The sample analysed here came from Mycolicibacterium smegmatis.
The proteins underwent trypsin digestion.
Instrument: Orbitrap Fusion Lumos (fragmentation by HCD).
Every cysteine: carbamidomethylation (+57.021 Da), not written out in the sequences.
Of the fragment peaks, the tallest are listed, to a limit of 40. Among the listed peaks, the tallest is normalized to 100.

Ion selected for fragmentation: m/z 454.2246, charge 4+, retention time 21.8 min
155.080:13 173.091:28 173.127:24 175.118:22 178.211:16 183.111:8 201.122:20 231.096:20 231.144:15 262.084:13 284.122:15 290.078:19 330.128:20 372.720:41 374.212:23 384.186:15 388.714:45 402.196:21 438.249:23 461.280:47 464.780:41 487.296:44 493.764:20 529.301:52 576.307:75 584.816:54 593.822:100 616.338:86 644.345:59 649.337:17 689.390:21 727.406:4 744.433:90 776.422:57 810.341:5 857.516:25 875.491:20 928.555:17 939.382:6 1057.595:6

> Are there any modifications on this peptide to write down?
None.

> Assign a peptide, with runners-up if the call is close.
* KGDTFTCEVSIDGTKR 0.99

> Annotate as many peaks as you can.
y1	175.118
y4 2+	231.144
b3-NH3	284.122
b4-H2O	384.186
y7 2+	388.714
b4	402.196
y8 2+	438.249
y4	461.280
y9-H2O 2+	493.764
y5	576.307
y6	689.390
y7	776.422
b7	810.341
y8	875.491
b8	939.382
Likely also present: ATEEAIKELQAR, 3+, precursor 453.58. Ions: b2 173.091, y3 374.212, y4 487.296, y5 616.338, y6 744.433, y7 857.516, y8 928.555, y9 1057.595